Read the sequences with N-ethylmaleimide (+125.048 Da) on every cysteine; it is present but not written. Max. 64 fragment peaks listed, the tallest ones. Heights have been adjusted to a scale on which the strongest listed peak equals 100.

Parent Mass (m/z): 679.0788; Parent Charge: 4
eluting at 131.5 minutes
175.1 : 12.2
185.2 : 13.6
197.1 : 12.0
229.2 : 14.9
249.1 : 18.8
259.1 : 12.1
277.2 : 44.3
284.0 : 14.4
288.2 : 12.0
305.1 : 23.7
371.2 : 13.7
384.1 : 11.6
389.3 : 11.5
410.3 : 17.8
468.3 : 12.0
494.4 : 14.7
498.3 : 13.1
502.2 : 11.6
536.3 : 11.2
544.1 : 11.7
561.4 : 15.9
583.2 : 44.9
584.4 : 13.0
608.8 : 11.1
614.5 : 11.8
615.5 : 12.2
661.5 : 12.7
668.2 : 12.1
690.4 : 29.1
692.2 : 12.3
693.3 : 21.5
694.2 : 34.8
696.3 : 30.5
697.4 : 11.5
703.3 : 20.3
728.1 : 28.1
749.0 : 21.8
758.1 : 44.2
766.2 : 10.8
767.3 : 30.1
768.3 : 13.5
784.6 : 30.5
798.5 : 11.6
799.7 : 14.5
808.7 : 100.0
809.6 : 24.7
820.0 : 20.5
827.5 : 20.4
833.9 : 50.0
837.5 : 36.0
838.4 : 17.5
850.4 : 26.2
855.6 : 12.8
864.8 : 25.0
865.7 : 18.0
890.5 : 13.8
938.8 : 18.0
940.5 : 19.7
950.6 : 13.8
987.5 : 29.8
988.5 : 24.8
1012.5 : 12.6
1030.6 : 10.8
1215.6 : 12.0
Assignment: (ac)-DFYDLAAFITEGLEVHFVEHYR, highly likely, 85%; something else, less likely, 15%
Mods: acetylation on the N-terminus
Molecular formula: C128H177N29O37
Calculated monoisotopic mass: 2712.2860 Da
Precursor mass error: +0.0 ppm
Matched intensity: 42%
Cleavages seen: 14 of 21
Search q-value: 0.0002
Observed mass: 2712.286 Da
Residues whose order the peaks leave open: D1-F2, E11-L13, E14-V15, V18-Y21
Marked peaks: 808.7 y(13)++, 583.2 b(4), 277.2 a(2), 758.1 y(12)++, 696.3 b(5), 767.3 b(6), 987.5 y(7), 850.4 y(6), 864.8 y(14)++, 305.1 b(2), 693.3 b(12)++ or y(11)++, 703.3 y(5), 938.8 y(15)++, 494.4 y(7)++, 768.3 b(6) M+1, 584.4 b(4) M+1, 175.1 y(1), 468.3 b(3), 1215.6 y(9), 697.4 b(5) M+1

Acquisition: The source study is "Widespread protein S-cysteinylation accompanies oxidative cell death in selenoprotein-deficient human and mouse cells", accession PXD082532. The study's record names Homo sapiens and Mus musculus. In situ TCA precipitation, lysis with NEM thiol blocking, acetone re-precipitation, in-gel trypsin digestion; C18 nanoLC 130-min gradient, Orbitrap Fusion Lumos with FAIMS (-40/-55/-70 V), DDA with HCD and ion-trap MS2. Protease: trypsin. Fragmentation was carried out by HCD, with Orbitrap Fusion Lumos as the instrument. Fragment tolerance: 0.5 m/z.